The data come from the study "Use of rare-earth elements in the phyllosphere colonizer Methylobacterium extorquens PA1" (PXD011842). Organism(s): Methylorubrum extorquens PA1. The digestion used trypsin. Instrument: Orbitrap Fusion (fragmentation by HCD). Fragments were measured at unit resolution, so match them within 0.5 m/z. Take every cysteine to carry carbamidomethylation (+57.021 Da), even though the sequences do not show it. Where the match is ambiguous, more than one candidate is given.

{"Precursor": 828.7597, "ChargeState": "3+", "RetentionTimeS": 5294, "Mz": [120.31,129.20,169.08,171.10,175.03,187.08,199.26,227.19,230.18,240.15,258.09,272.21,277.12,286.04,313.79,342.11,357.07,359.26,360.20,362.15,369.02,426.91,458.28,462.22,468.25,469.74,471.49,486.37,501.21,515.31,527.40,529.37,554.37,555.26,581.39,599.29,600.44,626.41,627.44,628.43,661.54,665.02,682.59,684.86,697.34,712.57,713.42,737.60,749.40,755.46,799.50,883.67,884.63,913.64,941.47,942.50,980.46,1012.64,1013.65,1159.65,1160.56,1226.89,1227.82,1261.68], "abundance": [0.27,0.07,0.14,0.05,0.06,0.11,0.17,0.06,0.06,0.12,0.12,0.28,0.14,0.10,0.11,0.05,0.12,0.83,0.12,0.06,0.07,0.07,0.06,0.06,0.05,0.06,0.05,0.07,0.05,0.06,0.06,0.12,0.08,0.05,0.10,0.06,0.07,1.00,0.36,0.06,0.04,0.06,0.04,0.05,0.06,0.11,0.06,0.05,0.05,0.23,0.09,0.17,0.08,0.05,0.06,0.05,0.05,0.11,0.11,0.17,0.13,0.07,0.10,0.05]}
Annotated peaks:
y1 175.03
y2 272.21
y3 359.26
y4 458.28
y5 529.37
y6 626.41
y6²⁺ 313.79
y7 755.46
y8 883.67
y9 1012.64
y10 1159.65
b2 227.19
b6 599.29
b7 712.57
b8 799.50
b10 941.47
b6-H2O 581.39
b11-H2O 980.46
a2 199.26
Imm-F 120.31
y3 iso1 360.20
y6 iso1 627.44
b7 iso1 713.42
y8 iso1 884.63
y10 iso1 1160.56
Proposed peptides:
* LIEGGEISAAGLDVFEQEPAVSPR | 99%
Theoretical neutral mass: 2483.2544 Da; Bonds covered: 15 of 23; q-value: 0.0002; Protein's organism: Methylorubrum extorquens; Observed mass: 2483.257 Da; Order not shown by the fragments: E3-E6, G11-V14